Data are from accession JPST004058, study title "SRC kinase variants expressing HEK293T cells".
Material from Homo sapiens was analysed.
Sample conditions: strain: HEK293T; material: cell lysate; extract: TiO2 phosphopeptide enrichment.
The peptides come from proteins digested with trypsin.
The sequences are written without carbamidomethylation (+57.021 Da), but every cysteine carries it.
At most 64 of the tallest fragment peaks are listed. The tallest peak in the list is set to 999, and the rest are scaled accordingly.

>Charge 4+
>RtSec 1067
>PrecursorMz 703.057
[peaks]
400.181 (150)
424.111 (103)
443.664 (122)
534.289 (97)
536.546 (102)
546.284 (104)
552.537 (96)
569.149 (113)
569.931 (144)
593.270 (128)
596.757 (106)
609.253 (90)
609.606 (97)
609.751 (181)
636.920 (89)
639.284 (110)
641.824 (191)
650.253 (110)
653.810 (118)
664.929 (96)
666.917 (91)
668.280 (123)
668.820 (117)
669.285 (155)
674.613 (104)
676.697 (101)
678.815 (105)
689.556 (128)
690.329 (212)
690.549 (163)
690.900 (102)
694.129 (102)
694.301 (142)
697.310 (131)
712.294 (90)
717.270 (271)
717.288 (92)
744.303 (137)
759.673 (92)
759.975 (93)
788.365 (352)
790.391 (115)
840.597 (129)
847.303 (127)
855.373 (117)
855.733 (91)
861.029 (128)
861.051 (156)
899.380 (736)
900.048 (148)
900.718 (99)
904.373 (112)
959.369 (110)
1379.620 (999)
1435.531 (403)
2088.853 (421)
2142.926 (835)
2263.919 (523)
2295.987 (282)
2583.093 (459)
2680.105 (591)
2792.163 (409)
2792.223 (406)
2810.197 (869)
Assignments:
546.284  y5
609.253  y10^2
861.029  y22^3
899.380  y23^3 +D
639.284  b11^2
593.270  b16^3
712.294  b18^3 +Y[+79.9663]N
2263.919  b19 +E
788.365  b14-NH3^2
Sequence: LDGQTPHDERQDSINAY[+79.9663]NEPNSTK
P(correct): 0.80
Could also be: LDGQTPHDERQDS[+79.9663]INAYNEPNSTK (0.05)
The doubt is over which residue is modified.
Species: Homo sapiens